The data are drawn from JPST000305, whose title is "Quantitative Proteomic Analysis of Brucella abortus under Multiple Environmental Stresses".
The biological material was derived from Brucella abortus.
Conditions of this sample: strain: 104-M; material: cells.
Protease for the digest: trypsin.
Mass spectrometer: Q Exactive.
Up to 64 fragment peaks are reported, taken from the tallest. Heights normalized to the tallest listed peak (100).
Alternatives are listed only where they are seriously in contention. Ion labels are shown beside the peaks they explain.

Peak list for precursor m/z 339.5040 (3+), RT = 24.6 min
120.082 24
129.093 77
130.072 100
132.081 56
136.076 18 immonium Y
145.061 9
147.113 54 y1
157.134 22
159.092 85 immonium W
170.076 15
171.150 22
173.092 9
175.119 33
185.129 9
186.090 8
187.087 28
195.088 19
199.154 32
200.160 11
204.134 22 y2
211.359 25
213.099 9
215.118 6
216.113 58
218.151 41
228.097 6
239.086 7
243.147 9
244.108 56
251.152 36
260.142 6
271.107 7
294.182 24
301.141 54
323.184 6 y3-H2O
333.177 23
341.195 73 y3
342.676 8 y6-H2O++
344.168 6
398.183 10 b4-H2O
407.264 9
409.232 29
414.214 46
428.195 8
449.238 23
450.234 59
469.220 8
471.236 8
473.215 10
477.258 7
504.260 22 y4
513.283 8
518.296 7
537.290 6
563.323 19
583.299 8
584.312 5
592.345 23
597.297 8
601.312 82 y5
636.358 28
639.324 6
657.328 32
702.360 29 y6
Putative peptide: AGWTPYHGK 99%
PTMs: none
Molecular formula: C48H65N13O12
Monoisotopic mass: 1015.4876 Da
Explained intensity: 25%
Backbone bonds with an ion: 6 of 8
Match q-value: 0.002
From protein: PyrC-1, dihydroorotase, multifunctional complex type protein (pyrC-1, Q57E74)
Organism: Brucella abortus
Precursor neutral mass: 1015.490 Da